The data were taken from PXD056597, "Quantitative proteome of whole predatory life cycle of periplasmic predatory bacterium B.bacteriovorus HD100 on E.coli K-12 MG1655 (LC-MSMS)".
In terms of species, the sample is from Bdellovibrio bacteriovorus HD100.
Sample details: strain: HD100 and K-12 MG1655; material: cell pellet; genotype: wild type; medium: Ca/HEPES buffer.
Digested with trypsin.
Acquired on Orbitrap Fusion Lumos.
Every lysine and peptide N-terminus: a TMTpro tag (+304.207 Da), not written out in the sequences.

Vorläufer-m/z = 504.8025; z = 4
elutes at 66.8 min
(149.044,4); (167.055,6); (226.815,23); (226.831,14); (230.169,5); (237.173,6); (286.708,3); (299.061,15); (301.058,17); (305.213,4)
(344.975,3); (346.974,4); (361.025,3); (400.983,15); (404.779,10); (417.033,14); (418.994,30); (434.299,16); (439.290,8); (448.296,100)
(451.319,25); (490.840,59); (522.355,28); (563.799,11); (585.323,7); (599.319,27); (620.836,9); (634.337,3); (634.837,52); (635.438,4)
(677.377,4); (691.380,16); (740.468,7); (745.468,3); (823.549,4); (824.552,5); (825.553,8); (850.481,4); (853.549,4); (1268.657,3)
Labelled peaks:
m/z 634.84: b9^2+
m/z 522.36: y2
m/z 599.32: b8^2+
m/z 451.32: y1
m/z 691.38: b10^2+
m/z 563.80: b7^2+
m/z 305.21: tag ion
m/z 635.44: y3
m/z 1268.66: b9
Proposed peptide: GRPYFNSAALIAK
Reliability: 99%
Mods: only the fixed ones
Elemental formula: C81[13C]14H152N20[15N]4O23
Calculated mass: 2015.1813 Da
Cleavages seen: 6 of 12
Protein match: Glutamine-dependent NAD(+) synthetase (nadE, Q6MGT5)
Residues: 92-104
Species: Bdellovibrio bacteriovorus
Measured neutral mass: 2015.181 Da